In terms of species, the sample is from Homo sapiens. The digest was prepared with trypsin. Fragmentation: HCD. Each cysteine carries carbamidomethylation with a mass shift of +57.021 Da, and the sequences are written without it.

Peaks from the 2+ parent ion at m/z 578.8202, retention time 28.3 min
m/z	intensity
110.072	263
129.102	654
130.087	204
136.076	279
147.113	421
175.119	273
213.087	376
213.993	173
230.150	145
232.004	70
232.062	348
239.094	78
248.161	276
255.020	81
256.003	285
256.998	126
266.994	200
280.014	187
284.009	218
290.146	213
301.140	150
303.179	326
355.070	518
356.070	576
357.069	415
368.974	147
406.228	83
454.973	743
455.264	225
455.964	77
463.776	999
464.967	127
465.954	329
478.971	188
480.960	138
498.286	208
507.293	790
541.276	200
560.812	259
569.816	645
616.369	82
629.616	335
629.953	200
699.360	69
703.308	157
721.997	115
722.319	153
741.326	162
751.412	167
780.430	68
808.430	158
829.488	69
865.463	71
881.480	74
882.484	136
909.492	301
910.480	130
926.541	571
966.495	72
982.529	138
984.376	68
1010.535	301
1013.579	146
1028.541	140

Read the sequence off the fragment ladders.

For precursor m/z 578.8202 and charge 2+: neutral mass 1155.626 Da.

y series, read from the C-terminus, beginning at water plus a proton (19.018):
y1 147.113: +128.095 = K
y2 248.161: +101.048 = T
y4 406.228: +158.067 = a gap (could be A + S, or G + T, in either order)
y6 616.369: +210.141 = a gap (could be L/I + P, in either order)
y8 829.488: +213.119 = a gap (could be G + R, or N + V, in either order)
y9 926.541: +97.053 = P
y10 1013.579: +87.038 = S
Beyond the last y ion, up to the whole peptide (MH+): 143.05 = T with the terminal +42.01

b series | from N-terminus | start H+ (1.007):
b? 541.276: +540.269 = an unresolved gap
b? 751.412: +210.136 = a gap (could be L/I + P, in either order)
b? 808.430: +57.018 = G
b? 909.492: +101.062 = T
b? 1010.535: +101.043 = T
Remainder from the last b ion to MH+ minus water: 128.09 = K

Together the steps give [+42.0106]-TSP[gap 213.119][gap 210.136]GTTK, with each open stretch written as its mass.

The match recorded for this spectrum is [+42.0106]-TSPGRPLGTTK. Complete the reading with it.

213.119: GR, 213.123 by calculation
210.136: PL, 210.137 by calculation
Calculated mass 1155.625 Da; observed 1155.626 Da.

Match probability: 0.99
Explained peaks:
| m/z | ion |
|---|---|
| 147.113 | y1 |
| 248.161 | y2 |
| 406.228 | y4 |
| 616.369 | y6 |
| 829.488 | y8 |
| 926.541 | y9 |
| 463.776 | y9++ |
| 1013.579 | y10 |
| 507.293 | y10++ |
| 541.276 | b5 |
| 751.412 | b7 |
| 808.430 | b8 |
| 909.492 | b9 |
| 1010.535 | b10 |
| 129.102 | y1-H2O |
| 130.087 | y1-NH3 |
| 230.150 | y2-H2O |
| 455.264 | y9-NH3++ |
| 498.286 | y10-H2O++ |
| 213.087 | b2-H2O |
| 982.529 | a10 |
| 569.816 | precursor-H2O++ |